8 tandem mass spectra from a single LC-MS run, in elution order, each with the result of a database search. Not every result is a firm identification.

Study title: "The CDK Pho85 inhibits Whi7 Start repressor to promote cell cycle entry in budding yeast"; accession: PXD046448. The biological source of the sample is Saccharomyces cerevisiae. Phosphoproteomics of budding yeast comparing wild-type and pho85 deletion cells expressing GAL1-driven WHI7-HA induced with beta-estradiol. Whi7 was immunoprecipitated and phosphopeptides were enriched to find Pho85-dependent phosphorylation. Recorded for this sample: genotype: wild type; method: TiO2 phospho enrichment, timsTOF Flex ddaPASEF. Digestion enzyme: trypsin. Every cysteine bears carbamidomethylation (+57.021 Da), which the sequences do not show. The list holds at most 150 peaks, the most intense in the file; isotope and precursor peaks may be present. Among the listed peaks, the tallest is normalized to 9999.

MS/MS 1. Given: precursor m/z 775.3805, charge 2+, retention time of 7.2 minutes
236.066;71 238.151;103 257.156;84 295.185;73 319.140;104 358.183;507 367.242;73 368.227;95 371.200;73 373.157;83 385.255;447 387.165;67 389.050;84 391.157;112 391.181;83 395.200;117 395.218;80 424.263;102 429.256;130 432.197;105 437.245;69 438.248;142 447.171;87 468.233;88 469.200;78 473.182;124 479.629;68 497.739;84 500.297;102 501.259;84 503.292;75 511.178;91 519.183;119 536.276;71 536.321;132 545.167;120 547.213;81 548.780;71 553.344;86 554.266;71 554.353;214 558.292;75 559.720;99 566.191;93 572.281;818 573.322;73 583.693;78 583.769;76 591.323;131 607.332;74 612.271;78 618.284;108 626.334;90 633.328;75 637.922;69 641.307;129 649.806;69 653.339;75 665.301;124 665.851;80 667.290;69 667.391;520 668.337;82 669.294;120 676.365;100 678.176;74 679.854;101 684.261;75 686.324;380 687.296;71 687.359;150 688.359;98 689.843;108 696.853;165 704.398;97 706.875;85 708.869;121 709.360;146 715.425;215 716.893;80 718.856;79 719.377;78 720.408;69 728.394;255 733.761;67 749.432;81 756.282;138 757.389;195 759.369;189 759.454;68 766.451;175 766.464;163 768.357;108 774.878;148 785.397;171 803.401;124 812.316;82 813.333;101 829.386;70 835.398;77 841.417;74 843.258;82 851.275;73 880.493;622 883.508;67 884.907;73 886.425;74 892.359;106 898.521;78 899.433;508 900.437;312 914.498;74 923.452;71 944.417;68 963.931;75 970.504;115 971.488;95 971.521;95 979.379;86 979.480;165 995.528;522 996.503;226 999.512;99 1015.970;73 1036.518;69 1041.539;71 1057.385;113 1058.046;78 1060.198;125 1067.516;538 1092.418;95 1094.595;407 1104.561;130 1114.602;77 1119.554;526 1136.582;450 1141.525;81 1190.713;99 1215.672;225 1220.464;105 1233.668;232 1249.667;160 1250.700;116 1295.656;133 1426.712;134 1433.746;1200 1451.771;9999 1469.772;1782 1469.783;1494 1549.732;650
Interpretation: SNRVDNVNVS[+79.9663]PLR (confident, 99%)
Elemental formula: C60H105N22O24P; Explained intensity: 18%; Bond coverage: 6 of 12; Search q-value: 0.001; Species: Saccharomyces cerevisiae; Measured neutral mass: 1548.746 Da
What each peak is: 358.183 -> b3, 368.227 -> y3-NH3, 385.255 -> y3, 553.344 -> y5-H3PO4, 554.266 -> b5-H2O, 572.281 -> b5, 667.391 -> y6-H3PO4, 669.294 -> b6-NH3, 686.324 -> b6, 766.451 -> y7-H3PO4, 768.357 -> b7-NH3, 785.397 -> b7, 880.493 -> y8-H3PO4, 899.433 -> b8, 900.437 -> b8 isotope, 995.528 -> y9-H3PO4, 1067.516 -> b10-H3PO4, 1094.595 -> y10-H3PO4, 1250.700 -> y11-H3PO4

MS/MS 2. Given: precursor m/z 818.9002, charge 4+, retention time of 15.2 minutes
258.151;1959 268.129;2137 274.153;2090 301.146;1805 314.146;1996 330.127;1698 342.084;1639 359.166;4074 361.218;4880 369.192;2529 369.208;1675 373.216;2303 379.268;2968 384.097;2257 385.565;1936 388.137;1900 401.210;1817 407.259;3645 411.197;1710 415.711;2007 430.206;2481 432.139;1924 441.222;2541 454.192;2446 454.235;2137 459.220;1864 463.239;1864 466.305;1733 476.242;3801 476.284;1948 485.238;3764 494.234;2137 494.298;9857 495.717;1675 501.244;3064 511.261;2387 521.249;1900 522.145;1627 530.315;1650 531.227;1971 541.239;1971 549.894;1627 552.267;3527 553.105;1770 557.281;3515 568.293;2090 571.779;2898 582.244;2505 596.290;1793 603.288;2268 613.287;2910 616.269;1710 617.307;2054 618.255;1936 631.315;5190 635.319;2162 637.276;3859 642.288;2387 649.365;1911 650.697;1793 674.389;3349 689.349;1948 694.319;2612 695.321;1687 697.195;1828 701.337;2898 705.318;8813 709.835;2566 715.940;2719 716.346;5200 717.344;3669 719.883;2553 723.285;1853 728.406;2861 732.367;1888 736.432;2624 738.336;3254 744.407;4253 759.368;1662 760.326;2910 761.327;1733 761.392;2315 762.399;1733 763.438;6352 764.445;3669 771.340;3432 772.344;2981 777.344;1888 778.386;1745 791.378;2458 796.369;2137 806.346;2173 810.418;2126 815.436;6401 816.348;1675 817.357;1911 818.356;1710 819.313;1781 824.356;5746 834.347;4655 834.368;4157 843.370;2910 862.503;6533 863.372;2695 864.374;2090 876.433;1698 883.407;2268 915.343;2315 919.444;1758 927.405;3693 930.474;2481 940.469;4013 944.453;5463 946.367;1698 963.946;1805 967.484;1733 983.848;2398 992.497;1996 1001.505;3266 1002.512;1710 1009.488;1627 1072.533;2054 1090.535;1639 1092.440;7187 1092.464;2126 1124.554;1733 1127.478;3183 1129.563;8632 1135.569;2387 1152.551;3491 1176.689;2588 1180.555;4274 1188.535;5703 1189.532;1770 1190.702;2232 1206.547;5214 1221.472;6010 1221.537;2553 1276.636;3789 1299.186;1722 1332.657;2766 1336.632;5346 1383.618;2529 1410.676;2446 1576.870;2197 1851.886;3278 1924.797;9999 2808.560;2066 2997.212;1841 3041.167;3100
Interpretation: SKNAEM[+15.9949]FPSPTPPLVSPTAVIEEENDDSVR (tentative, 60%) / another sequence or form (tentative, 40%)
Measured neutral mass: 3271.572 Da
What each peak is: 361.218 -> y3, 373.216 -> a4, 401.210 -> b4, 459.220 -> y4-NH3, 476.242 -> y4, 495.717 -> b9-H2O++, 705.318 -> y6, 796.369 -> a7, 806.346 -> b7-H2O, 816.348 -> y7-H2O, 824.356 -> b7, 834.368 -> y7, 940.469 -> b18-H2O++, 946.367 -> y8-NH3, 1092.440 -> y9, 1124.554 -> y21-NH3++, 1188.535 -> b11-H2O, 1189.532 -> b11-H2O isotope, 1206.547 -> b11, 1332.657 -> b25-H2O++, 1383.618 -> b13-NH3

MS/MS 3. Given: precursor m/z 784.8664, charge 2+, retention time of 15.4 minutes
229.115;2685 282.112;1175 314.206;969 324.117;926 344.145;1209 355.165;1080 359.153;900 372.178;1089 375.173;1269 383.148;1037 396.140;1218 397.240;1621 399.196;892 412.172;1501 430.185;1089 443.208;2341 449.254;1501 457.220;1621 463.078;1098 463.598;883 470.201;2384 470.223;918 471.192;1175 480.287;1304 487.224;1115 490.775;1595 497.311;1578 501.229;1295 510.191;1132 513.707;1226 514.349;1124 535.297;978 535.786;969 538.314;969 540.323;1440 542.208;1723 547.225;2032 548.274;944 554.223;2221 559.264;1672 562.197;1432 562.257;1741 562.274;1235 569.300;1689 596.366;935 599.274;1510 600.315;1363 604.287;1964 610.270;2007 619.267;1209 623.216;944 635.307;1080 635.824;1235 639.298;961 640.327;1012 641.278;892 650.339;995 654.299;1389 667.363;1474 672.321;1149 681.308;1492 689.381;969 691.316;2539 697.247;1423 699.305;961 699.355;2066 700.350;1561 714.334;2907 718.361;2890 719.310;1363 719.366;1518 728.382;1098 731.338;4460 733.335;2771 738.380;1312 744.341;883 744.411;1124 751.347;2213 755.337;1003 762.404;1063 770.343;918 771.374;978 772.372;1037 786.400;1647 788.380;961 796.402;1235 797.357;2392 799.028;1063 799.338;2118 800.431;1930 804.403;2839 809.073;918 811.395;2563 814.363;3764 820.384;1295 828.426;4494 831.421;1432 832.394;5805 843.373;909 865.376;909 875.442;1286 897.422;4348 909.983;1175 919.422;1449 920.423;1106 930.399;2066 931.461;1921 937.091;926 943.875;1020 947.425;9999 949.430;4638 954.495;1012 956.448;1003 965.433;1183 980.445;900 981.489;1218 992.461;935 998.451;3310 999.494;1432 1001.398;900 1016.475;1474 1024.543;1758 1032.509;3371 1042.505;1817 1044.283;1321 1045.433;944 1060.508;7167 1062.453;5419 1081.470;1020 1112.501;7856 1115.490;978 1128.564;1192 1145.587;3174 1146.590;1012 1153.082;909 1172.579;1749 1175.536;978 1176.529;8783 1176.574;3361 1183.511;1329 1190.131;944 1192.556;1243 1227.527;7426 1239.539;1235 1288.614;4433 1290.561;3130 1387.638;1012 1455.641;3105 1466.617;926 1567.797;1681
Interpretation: none found
Measured neutral mass: 1567.718 Da

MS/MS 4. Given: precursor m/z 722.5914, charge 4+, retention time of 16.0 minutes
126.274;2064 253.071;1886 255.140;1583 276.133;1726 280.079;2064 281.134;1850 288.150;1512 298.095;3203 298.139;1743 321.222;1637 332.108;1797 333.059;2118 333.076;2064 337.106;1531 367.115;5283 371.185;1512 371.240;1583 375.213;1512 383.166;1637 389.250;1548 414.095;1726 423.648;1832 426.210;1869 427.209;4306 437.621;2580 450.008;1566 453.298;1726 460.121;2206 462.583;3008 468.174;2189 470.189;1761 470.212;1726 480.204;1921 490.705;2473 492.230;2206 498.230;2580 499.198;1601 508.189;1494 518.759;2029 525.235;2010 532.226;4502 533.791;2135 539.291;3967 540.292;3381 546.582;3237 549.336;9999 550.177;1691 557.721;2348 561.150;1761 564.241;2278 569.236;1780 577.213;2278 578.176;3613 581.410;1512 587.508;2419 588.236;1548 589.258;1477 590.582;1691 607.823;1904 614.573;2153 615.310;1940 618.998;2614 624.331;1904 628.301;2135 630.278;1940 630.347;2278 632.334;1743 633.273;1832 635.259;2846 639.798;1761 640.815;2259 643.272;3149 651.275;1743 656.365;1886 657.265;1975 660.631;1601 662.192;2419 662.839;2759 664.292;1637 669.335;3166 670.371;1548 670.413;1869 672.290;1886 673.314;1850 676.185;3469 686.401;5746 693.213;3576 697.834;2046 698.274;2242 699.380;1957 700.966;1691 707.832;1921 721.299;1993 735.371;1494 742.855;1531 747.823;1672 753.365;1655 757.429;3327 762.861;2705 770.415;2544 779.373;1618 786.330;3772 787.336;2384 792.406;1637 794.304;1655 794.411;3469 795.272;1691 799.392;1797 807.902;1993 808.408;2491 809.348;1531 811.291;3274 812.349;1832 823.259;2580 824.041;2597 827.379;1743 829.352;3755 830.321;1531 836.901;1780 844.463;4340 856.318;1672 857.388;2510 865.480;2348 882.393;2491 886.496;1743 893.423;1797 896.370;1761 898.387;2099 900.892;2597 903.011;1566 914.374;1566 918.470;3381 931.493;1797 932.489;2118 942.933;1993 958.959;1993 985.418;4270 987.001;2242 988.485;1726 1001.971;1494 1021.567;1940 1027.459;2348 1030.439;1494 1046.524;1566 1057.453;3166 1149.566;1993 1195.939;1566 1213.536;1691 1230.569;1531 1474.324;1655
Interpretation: CHS[+79.9663]LDESKKFLSSLEDSSAHAAFLK (fairly confident, 95%)
Elemental formula: C122H192N33O44PS; Explained intensity: 19%; Bond coverage: 9 of 24; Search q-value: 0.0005; Species: Saccharomyces cerevisiae; Measured neutral mass: 2886.336 Da
What each peak is: 298.095 -> b2, 332.108 -> int. DES, 367.115 -> b3-H3PO4, 383.166 -> int. SSAH, 389.250 -> y3-H2O, 427.209 -> int. HAAF, 480.204 -> b4-H3PO4, 549.336 -> y5, 550.177 -> a4, 578.176 -> b4, 686.401 -> y6, 707.832 -> b12-H3PO4++, 747.823 -> b12-H2O++, 757.429 -> y7, 807.902 -> b14-H3PO4++, 808.408 -> y22+++, 811.291 -> b7-H3PO4, 844.463 -> y8, 931.493 -> y9, 932.489 -> y9 isotope, 1046.524 -> y10

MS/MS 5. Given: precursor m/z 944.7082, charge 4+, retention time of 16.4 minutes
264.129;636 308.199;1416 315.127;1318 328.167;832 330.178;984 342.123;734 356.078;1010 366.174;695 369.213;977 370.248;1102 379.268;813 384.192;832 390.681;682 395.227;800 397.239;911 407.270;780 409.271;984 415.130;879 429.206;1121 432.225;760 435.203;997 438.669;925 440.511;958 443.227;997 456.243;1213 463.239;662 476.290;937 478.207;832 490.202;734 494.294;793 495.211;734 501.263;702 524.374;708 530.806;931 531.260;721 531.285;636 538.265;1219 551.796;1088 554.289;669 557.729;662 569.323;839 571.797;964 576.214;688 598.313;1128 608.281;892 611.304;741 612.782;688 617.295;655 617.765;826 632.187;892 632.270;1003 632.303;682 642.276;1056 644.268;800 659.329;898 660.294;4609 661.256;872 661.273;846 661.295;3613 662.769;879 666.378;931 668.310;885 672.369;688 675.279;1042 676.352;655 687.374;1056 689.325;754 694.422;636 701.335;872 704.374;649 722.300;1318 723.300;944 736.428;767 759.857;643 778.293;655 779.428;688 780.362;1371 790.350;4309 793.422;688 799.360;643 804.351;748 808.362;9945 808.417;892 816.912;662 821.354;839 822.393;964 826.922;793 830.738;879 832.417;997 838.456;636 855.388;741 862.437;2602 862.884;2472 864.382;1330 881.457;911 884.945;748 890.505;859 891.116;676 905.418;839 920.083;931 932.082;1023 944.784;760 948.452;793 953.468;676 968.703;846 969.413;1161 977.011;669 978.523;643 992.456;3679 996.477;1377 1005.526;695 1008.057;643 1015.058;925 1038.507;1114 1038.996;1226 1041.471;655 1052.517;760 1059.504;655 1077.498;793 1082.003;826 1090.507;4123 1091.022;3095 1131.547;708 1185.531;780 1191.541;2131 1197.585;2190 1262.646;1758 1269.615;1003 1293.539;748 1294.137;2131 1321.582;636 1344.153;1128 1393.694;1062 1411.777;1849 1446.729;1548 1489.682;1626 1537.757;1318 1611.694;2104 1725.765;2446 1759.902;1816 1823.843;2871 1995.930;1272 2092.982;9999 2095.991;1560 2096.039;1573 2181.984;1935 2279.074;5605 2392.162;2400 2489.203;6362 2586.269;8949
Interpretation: SKNAEMFPSPTPPLVSPTAVIEEENDDSVREFSR (fairly confident, 90%)
Elemental formula: C163H255N43O58S; Explained intensity: 40%; Bond coverage: 19 of 33; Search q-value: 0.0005; Species: Saccharomyces cerevisiae; Measured neutral mass: 3774.804 Da
What each peak is: 308.199 -> int. PPL, 315.127 -> int. NAE, 330.178 -> b3, 369.213 -> int. PTAV, 384.192 -> b4-NH3, 432.225 -> y7-NH3++, 443.227 -> int. KNAE, 494.294 -> int. PPLVS, 538.265 -> y4, 612.782 -> y10++, 632.303 -> y16+++, 644.268 -> b6-NH3, 668.310 -> y11-H2O++, 676.352 -> y5-H2O, 790.350 -> b7-H2O, 793.422 -> y6, 808.362 -> b7, 862.884 -> y14++, 905.418 -> b8, 992.456 -> b9, 1082.003 -> y19-NH3++, 1090.507 -> y19++, 1131.547 -> y20-NH3++, 1269.615 -> b12-H2O, 1344.153 -> y24++, 1611.694 -> y13, 1823.843 -> y15, 1995.930 -> y17, 2092.982 -> y18, 2279.074 -> y20, 2392.162 -> y21, 2489.203 -> y22, 2586.269 -> y23

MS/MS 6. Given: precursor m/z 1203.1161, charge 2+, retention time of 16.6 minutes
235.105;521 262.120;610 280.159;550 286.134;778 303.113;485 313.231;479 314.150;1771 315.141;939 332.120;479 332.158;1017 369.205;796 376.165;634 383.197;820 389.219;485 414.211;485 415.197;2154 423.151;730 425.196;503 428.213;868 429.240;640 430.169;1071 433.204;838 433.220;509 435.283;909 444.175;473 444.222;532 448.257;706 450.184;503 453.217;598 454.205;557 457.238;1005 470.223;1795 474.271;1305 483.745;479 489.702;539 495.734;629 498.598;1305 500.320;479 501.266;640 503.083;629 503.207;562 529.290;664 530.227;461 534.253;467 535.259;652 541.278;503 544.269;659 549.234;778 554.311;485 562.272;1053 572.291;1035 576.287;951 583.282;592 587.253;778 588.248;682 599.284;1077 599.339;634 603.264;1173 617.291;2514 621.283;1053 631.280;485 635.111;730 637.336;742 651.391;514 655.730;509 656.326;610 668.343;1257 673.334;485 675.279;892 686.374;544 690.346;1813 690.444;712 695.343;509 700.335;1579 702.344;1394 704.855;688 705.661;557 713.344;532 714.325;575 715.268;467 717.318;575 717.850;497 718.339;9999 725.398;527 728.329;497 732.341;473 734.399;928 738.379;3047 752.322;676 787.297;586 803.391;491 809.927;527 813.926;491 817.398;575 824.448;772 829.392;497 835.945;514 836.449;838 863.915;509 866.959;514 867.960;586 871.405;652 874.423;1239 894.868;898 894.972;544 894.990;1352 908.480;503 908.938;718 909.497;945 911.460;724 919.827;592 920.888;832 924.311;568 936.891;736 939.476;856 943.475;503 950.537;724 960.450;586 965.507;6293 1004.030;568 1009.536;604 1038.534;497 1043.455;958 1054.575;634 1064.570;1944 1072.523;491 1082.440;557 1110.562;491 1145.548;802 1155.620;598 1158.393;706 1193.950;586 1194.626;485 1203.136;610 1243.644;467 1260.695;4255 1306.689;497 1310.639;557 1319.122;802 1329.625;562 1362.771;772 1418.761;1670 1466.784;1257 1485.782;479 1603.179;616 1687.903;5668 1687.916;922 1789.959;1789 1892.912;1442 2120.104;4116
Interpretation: not identified
Measured neutral mass: 2404.218 Da

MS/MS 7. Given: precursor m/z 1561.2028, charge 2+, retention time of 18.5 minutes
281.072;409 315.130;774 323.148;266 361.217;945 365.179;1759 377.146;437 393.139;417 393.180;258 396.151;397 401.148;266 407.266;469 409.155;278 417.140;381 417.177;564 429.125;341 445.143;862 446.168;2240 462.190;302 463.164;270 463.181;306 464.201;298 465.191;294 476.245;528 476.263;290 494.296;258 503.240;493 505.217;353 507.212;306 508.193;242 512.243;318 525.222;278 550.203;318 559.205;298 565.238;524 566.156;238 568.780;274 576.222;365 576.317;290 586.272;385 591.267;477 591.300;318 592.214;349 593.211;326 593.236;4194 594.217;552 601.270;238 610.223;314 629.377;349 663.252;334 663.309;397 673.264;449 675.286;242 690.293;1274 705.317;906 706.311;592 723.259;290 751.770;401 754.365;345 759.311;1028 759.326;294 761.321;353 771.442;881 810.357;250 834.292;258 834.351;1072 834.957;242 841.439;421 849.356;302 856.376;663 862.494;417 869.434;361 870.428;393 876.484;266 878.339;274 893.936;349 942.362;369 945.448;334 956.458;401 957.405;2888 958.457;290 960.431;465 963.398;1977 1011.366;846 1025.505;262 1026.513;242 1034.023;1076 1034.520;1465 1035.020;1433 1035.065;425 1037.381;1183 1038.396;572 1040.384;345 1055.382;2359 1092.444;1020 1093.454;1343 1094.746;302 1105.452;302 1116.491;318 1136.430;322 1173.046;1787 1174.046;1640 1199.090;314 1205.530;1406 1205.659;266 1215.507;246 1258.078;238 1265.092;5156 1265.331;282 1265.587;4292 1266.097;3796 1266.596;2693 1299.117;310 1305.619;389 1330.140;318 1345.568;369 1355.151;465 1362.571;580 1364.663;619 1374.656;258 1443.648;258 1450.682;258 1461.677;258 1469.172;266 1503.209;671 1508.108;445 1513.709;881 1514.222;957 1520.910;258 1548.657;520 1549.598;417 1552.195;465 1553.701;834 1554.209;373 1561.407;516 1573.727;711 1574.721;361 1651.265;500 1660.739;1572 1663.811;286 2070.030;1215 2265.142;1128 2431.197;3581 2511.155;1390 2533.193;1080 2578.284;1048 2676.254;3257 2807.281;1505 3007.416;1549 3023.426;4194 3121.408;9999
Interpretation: NAEMFPSPT[+79.9663]PPLVSPTAVIEEENDDSVR (leaning, 75%) / NAEMFPS[+79.9663]PTPPLVSPTAVIEEENDDSVR (doubtful, 25%)
The site of the modification is ambiguous.
Species: Saccharomyces cerevisiae; Measured neutral mass: 3120.391 Da
What each peak is, taking the likeliest candidate: 315.130 -> b3, 361.217 -> y3, 407.266 -> int. PPLV, 446.168 -> b4, 476.245 -> y4, 494.296 -> int. PPLVS, 576.222 -> b5-NH3, 591.267 -> y5, 593.236 -> b5, 673.264 -> b6-NH3, 690.293 -> b6, 705.317 -> y6, 759.311 -> b7-H2O, 834.351 -> y7, 856.376 -> b8-H2O, 957.405 -> b9-H3PO4, 963.398 -> y8, 1025.505 -> y19-NH3++, 1034.023 -> y19++, 1034.520 -> y19++ isotope, 1035.020 -> y19++ 2nd isotope, 1037.381 -> b9-H2O, 1055.382 -> b9, 1092.444 -> y9, 1093.454 -> y9 isotope, 1173.046 -> y21++, 1205.530 -> y10, 1265.092 -> y23++, 1265.587 -> y23++ isotope, 1266.097 -> y23++ 2nd isotope, 1266.596 -> y23++ 3rd isotope, 1345.568 -> b12-NH3, 1355.151 -> y25-H3PO4++, 1362.571 -> b12, 1443.648 -> b13-H2O, 1450.682 -> b14-H3PO4, 1548.657 -> b14, 1552.195 -> p-H2O++, 1573.727 -> y14, 1574.721 -> y14 isotope, 1660.739 -> y15, 2431.197 -> y23-H3PO4, 2511.155 -> y23-H2O, 2578.284 -> y24-H3PO4, 2676.254 -> y24, 2807.281 -> y25, 3007.416 -> y27, 3121.408 -> p

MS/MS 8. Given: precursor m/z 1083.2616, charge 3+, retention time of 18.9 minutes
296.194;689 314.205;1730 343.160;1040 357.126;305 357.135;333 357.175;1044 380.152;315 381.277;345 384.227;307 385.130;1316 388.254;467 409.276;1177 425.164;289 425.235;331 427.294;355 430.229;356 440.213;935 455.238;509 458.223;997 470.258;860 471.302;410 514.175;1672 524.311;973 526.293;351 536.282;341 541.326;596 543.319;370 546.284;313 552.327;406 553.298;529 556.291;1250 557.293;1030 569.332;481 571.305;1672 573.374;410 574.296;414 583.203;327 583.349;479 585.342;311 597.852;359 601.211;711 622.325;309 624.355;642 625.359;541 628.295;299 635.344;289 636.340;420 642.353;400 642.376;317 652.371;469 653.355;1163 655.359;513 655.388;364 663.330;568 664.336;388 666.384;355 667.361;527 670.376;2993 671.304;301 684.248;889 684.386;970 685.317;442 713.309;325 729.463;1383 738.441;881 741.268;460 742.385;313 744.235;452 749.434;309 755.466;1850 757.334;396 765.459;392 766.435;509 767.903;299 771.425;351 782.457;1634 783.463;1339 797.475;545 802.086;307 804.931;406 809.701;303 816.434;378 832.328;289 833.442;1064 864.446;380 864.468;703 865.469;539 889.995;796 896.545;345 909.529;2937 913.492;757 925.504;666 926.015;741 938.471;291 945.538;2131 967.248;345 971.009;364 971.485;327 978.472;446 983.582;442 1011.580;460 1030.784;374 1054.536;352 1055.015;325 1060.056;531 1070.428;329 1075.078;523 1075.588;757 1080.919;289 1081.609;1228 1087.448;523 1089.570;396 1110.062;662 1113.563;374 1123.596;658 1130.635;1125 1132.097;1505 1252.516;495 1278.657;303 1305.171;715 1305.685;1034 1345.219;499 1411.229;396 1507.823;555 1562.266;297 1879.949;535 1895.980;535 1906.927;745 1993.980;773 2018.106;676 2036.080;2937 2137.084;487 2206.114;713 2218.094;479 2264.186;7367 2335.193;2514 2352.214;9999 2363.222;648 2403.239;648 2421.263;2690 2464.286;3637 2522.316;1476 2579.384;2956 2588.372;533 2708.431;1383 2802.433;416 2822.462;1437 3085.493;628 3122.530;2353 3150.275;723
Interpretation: VLTINELISPNLDTESNSLLATPARKYFK (fairly confident, 90%)
Elemental formula: C146H239N37O46; Explained intensity: 30%; Bond coverage: 12 of 28; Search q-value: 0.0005; Species: Saccharomyces cerevisiae; Measured neutral mass: 3246.763 Da
What each peak is: 296.194 -> b3-H2O, 314.205 -> b3, 343.160 -> int. NLD, 357.175 -> int. INE, 409.276 -> b4-H2O, 427.294 -> b4, 440.213 -> y3-NH3, 458.223 -> int. TINE, 470.258 -> int. INEL, 524.311 -> b5-NH3, 541.326 -> b5, 585.342 -> y4, 597.852 -> y10++, 652.371 -> b6-H2O, 653.355 -> b6-NH3, 670.376 -> b6, 765.459 -> b7-H2O, 766.435 -> b7-NH3, 896.545 -> b8, 909.529 -> y7, 913.492 -> y16++, 971.009 -> y17++, 983.582 -> b9, 1081.609 -> y9, 1345.219 -> y24-H2O++, 1411.229 -> y25++, 2036.080 -> b19-H2O, 2335.193 -> y21-NH3, 2352.214 -> y21